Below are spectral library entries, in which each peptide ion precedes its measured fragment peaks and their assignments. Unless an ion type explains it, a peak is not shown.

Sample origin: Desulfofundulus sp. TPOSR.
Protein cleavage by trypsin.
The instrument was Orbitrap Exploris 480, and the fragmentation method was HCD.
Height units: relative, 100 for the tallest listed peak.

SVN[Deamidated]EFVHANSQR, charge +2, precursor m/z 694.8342
110.072=8 [immonium H]
120.081=5 [immonium F]
159.113=65 [a2]
175.120=12 [y1]
187.108=17 [b2]
217.082=8 [internal-N[Deamidated]E-CO]
245.077=13 [internal-N[Deamidated]E]
356.680=28 [y6++]
374.136=3 [internal-N[Deamidated]EF-H2O]
390.210=8 [y3]
392.146=17 [internal-N[Deamidated]EF]
406.212=9 [y7++]
413.168=8 [b4-H2O]
431.178=4 [b4]
479.747=29 [y8++]
491.215=4 [internal-VN[Deamidated]EF]
504.254=20 [y4]
535.262=10 [y9-H2O++]
544.271=29 [y9++]
560.234=11 [b5-H2O]
575.292=50 [y5]
592.781=4 [y10-H2O++]
593.271=7 [y10-NH3++]
601.783=79 [y10++]
651.318=7 [y11++]
685.827=9 [p-H2O++]
686.326=11 [p-NH3++]
712.352=100 [y6]
786.380=3 [a7]
796.365=4 [b7-H2O]
811.417=35 [y7]
814.366=8 [b7]
958.491=44 [y8]
1087.529=6 [y9]
1185.533=6 [y10-NH3]
1202.557=62 [y10]
Chance of being right: 0.99

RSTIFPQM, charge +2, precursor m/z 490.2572
101.072=5 [immonium Q]
104.053=8 [immonium M]
120.081=100 [immonium F]
150.059=13 [y1]
261.092=4 [y2-NH3]
278.118=3 [y2]
358.145=18 [y3-NH3]
375.172=14 [y3]
430.278=12 [a4]
458.275=28 [b4]
522.241=3 [y4]
577.347=38 [a5]
605.342=97 [b5]
802.458=7 [a7]
830.455=14 [b7]
Chance of being right: 0.95